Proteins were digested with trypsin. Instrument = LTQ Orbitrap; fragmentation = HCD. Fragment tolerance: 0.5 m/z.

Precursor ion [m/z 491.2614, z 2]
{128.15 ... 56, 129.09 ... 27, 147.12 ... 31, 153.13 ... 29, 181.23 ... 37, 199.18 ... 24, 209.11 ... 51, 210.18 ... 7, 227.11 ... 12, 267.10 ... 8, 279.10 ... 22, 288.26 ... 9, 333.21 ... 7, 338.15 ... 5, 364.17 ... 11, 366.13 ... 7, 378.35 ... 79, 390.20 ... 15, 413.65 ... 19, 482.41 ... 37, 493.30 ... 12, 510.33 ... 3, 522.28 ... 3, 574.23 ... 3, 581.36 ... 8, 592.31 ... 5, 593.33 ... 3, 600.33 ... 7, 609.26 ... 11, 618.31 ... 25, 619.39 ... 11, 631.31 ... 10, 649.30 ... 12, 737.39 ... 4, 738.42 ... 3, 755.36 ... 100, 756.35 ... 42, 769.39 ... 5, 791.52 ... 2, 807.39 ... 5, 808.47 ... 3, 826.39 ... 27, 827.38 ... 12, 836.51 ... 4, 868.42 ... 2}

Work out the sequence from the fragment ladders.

The neutral mass of the precursor (m/z 491.2614, 2+) is 980.508 Da.

We read the y series from the C-terminus, starting from water plus a proton (19.018):
y1 147.12: +128.10 = K/Q
y2 333.21: +186.09 = W
y3 390.20: +56.99 = G
y5 618.31: +228.11 = a gap, perhaps D + L/I, or E + V, or M + P, or N + N
y6 755.36: +137.05 = H
y7 826.39: +71.03 = A
MH+ - last y ion: 155.13 = a stretch that the mass alone does not identify

Starting from a proton (1.007), the b series reads from the N-terminus:
b2 227.11: +226.10 = a gap, perhaps E + P, or L/I + L/I
b3 364.17: +137.06 = H
b4 493.30: +129.13 = E
b5 592.31: +99.01 = V
b6 649.30: +56.99 = G
From: last b ion; to: whole peptide (MH+ - H2O); difference: 314.20 = a gap, perhaps K/Q + W

Sequence with mass gaps: (155.13 Da)AHEVGW(K/Q).

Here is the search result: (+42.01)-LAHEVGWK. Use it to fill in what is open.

- (+42.01)-L: calculated 155.095, observed 155.13
The peptide's calculated mass is 980.508 Da.

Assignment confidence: 0.85
Fragment annotation: 128.15 is a(1), 147.12 is y(1), 199.18 is a(2), 209.11 is b(2)-H2O, 227.11 is b(2), 333.21 is y(2), 364.17 is b(3), 378.35 is y(6)++, 390.20 is y(3), 413.65 is y(7)++, 482.41 is p-H2O++, 493.30 is b(4), 574.23 is b(5)-H2O, 592.31 is b(5), 600.33 is y(5)-H2O, 618.31 is y(5), 619.39 is y(5) isotope, 631.31 is b(6)-H2O, 649.30 is b(6), 737.39 is y(6)-H2O, 755.36 is y(6), 756.35 is y(6) isotope, 807.39 is a(7), 826.39 is y(7), 827.38 is y(7) isotope